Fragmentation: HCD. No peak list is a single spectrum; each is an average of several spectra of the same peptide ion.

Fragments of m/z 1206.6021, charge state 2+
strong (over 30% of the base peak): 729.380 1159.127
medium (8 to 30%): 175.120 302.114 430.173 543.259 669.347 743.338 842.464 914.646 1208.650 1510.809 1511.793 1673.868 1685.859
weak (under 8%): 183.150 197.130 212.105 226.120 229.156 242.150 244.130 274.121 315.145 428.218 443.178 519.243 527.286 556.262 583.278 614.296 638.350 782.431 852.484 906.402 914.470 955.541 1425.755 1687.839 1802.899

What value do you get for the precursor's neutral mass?
2411.190 Da, from (m/z − 1.00728) × 2.

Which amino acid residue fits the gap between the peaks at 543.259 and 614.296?
Taking the difference yields 71.037, in agreement with alanine (A), residue mass 71.037.

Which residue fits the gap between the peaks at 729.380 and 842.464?
The two peaks differ by 113.084; this matches leucine or isoleucine (L/I), residue mass 113.084.

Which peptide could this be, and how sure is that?
- DWQLAEYPPDELIIPLDEQK, 0.99

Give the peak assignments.
729.380 is y6+, 842.464 is y7+, 430.173 is b3+, 743.338 is b6+, 543.259 is b4+, 302.114 is b2+, 614.296 is b5+, 906.402 is b7+, 519.243 is y4+, 583.278 is int. PLDEQ, 315.145 is int. WQ, 274.121 is a2+, 242.150 is int. QL, 955.541 is y8+

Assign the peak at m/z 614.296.
The peak at m/z 614.296 is assigned to b5+, which represents the first 5 residues (DWQLA), charge 1+.